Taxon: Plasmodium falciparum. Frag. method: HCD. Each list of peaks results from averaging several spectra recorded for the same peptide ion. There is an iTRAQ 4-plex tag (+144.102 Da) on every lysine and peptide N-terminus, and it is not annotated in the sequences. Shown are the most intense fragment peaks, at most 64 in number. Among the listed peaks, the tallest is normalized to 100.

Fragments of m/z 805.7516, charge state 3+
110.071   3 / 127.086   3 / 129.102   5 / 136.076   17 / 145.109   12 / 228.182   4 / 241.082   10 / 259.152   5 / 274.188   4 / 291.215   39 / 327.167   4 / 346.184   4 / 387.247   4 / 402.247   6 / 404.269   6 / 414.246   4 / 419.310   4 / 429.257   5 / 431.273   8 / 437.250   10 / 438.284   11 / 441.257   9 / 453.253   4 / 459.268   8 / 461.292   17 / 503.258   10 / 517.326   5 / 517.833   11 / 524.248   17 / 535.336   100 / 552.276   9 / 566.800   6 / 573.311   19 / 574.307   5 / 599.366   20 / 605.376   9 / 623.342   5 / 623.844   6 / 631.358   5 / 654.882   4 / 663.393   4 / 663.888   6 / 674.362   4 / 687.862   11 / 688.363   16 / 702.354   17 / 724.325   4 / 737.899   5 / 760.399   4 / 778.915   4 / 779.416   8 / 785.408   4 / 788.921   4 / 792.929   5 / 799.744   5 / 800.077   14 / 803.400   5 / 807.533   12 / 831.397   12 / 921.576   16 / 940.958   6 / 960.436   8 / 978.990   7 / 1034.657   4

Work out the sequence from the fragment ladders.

The precursor has m/z 805.7516 and charge 3+, which gives a neutral mass of 2414.233 Da.

Starting from water plus a proton (19.018), the y series reads from the C-terminus:
y1 291.215: +272.197 = K(+144.10)
y2 438.284: +147.069 = F
y3 535.336: +97.052 = P
y4 807.533: +272.197 = K(+144.10)
y5 921.576: +114.043 = N
y6 1034.657: +113.081 = L/I
What is left from the last y ion to MH+: 1380.58 = a stretch that the mass alone does not identify

Series: b; read from: N-terminus; start: a proton (1.007):
b1 259.152: +258.145 = N with the terminal +144.10
b2 346.184: +87.032 = S
b3 459.268: +113.084 = L/I
b4 573.311: +114.043 = N
b5 702.354: +129.043 = E
b6 831.397: +129.043 = E
b7 960.436: +129.039 = E

From b 960.436, y 1034.657 and the neutral mass: 421.15 = a stretch that the mass alone does not identify

From these steps alone: NSLNEEE(421.15 Da)LNKPFK. I and L are not distinguished.

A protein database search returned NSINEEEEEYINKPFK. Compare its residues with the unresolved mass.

Gap 421.15 -> EEY (421.149)
Total: 2414.233 Da calculated, 2414.233 Da from the precursor.

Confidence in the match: confident
Peak annotations: y1 at 291.215; y2 at 438.284; y3 at 535.336; y4 at 807.533; y4^2 at 404.269; y5 at 921.576; y5^2 at 461.292; y6 at 1034.657; y6^2 at 517.833; y7^2 at 599.366; y8^2 at 663.888; y10^2 at 792.929; y13^2 at 978.990; b1 at 259.152; b2 at 346.184; b3 at 459.268; b4 at 573.311; b5 at 702.354; b6 at 831.397; b7 at 960.436; b13^2 at 940.958; y1-NH3 at 274.188; y3-H2O at 517.326; y8-H2O^2 at 654.882; b3-H2O at 441.257; a3 at 431.273; a5 at 674.362; a6 at 803.400; parent-H2O^3 at 799.744; parent-NH3^3 at 800.077; NK internal at 387.247; YINK internal at 663.393; Imm-Y at 136.076; cleaved tag at 145.109; b4 iso1 at 574.307